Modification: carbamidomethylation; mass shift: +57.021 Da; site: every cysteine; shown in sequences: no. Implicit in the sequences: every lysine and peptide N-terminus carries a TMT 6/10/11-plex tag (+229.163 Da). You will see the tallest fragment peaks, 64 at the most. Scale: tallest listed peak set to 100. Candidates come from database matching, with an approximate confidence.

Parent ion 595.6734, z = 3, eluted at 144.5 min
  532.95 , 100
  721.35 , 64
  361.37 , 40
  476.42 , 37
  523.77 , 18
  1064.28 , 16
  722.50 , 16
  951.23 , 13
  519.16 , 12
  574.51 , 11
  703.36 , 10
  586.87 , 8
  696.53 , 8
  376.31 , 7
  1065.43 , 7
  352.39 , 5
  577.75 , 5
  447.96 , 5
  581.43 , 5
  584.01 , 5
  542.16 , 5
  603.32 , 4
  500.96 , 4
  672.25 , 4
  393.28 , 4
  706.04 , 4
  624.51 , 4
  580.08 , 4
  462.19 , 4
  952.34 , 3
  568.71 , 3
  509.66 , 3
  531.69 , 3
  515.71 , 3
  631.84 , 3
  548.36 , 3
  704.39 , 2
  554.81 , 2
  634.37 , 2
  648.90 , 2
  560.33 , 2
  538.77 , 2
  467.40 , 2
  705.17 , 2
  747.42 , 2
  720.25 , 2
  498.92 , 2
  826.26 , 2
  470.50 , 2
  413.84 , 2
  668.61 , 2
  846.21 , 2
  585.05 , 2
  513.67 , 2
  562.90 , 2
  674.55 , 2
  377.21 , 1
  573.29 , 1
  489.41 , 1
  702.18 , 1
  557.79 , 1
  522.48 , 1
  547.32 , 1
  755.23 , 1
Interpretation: YPLSGM[Oxidation]GLPTFK
Match probability: 99%
PTMs: oxidation on M6 | Mass error: +2.0 ppm | Cleavages seen: 9 of 11 | Protein: Alkyldihydroxyacetonephosphate synthase, peroxisomal (AGPS, O00116)
Interpreted peaks: y1 = 376.31; y3 = 624.51; y4 = 721.35; y4++ = 361.37; y8++ = 548.36; b1 = 393.28; b3 = 603.32; b5 = 747.42; b7 = 951.23; b7++ = 476.42; b8 = 1064.28; b8++ = 532.95; b9++ = 581.43; b10++ = 631.84; y4-H2O = 703.36; b8-H2O++ = 523.77; a2 = 462.19; y1 isotope = 377.21; y4 isotope = 722.50; b7 isotope = 952.34; b8 isotope = 1065.43

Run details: The biological source of the sample is Homo sapiens. Sample details: run type: fraction series; material: hiPSC-derived pancreatic endocrine cells and adult pancreatic islets (mixed in TMT pool); extract: basic pH reversed-phase peptide fraction. The digest was prepared with trypsin. Instrument and fragmentation method: Orbitrap Fusion, CID. Fragments were measured at unit resolution, so match them within 0.5 m/z.